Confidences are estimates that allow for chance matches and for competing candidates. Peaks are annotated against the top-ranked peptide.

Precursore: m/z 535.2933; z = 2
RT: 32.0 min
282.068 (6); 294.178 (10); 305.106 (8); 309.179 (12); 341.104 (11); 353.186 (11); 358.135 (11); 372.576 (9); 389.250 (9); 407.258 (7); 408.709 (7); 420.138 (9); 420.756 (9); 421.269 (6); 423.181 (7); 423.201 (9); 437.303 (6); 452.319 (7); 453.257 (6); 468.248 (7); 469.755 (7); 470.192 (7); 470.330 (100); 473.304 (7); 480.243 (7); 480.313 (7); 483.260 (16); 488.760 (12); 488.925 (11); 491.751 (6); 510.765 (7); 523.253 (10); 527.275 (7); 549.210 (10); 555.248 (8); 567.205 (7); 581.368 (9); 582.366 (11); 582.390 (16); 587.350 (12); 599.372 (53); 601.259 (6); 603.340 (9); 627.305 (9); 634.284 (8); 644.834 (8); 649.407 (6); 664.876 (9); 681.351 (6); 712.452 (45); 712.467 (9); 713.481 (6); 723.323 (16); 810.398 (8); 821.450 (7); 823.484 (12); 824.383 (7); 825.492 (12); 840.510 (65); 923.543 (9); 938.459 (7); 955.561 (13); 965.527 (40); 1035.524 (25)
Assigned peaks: y4 (470.33); y5 +E (599.37); y6 +L (712.47); y7 +Q (840.51); y7++ (420.76); y8 +D (955.56); b3 +NDQ (358.14); b7 (810.40); y4-H2O (452.32); y5-H2O (581.37); y7-NH3 (823.48); y8-NH3++ (469.76); b3-NH3 (341.10)
Candidate peptides:
#1 NDQLEPLIK	99%
Molecular formula: C47H80N12O16 | Calculated mass: 1068.5815 Da

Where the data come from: The digesting enzyme was trypsin.